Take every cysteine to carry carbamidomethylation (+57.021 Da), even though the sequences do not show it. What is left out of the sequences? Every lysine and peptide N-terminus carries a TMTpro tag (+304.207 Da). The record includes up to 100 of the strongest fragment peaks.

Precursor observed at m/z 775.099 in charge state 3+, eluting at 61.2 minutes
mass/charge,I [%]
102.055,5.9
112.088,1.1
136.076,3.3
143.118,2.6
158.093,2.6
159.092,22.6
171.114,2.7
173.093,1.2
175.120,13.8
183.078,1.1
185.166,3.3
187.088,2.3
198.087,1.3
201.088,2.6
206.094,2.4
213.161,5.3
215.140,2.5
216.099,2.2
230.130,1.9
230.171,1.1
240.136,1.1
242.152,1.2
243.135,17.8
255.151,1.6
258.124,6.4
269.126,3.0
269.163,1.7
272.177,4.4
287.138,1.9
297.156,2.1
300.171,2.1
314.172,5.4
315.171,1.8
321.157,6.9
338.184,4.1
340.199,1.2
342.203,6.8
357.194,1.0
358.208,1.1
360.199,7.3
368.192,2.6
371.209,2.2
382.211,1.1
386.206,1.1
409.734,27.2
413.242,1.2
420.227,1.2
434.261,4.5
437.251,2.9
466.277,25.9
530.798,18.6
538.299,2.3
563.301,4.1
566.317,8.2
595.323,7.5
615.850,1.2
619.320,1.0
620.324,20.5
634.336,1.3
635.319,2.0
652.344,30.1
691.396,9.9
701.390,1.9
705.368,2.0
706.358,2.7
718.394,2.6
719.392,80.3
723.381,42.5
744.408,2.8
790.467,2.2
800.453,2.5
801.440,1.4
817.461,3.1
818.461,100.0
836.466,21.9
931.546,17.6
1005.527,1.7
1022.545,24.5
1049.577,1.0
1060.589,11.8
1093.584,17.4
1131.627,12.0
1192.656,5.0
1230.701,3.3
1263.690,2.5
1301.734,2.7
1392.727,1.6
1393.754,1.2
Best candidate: EEGVVLEAVAWLAGGTVYR
Match confidence: 0.99
Modified residues: only the fixed ones
Molecular formula: C100[13C]7H168N24[15N]2O31
Calculated monoisotopic mass: 2322.2544 Da
Matched intensity: 86%
Backbone bonds with an ion: 18 of 18
Taxon: Mus musculus
Precursor neutral mass: 2322.275 Da
Marked peaks: 175.12 (y1); 338.18 (y2); 437.25 (y3); 538.30 (y4); 595.32 (y5); 652.34 (y6); 723.38 (y7); 836.47 (y8); 1022.55 (y9); 1093.58 (y10); 1192.66 (y11); 1263.69 (y12); 1392.73 (y13); 434.26 (b1); 563.30 (b2); 620.32 (b3); 719.39 (b4); 818.46 (b5); 931.55 (b6); 1060.59 (b7); 1131.63 (b8); 1230.70 (b9); 1301.73 (b10); 158.09 (y1-NH3); 321.16 (y2-NH3); 420.23 (y3-NH3); 634.34 (y6-H2O); 635.32 (y6-NH3); 705.37 (y7-H2O); 706.36 (y7-NH3); 409.73 (y8-H2O++); 1005.53 (y9-NH3); 744.41 (y14-H2O++); 800.45 (b5-H2O); 691.40 (a4); 790.47 (a5); 143.12 (int(AV-CO)); 171.11 (int(AV)); 173.09 (int(EA-CO)); 183.08 (int(EA-H2O)); 185.17 (int(VL-CO)); 198.09 (int(GGT-H2O)); 201.09 (int(EA)); 213.16 (int(VL)); 215.14 (int(LE-CO)); 216.10 (int(GGT)); 230.13 (int(AW-CO)); 242.15 (int(AVA)); 243.14 (int(LE)); 258.12 (int(AW)); 272.18 (int(WL-CO)); 287.14 (int(AGGT)); 300.17 (int(WL)); 314.17 (int(LEA)); 342.20 (int(VLE)); 357.19 (int(VAW)); 371.21 (int(AWL)); 413.24 (int(VLEA)); 102.06 (immonium E); 112.09 (immonium R-NH3); 136.08 (immonium Y); 159.09 (immonium W)

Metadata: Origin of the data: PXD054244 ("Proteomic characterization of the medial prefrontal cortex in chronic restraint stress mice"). The sample was taken from Mus musculus. Sample conditions: material: medial prefrontal cortex. The peptides result from digestion with trypsin. MS used: Orbitrap Fusion Lumos.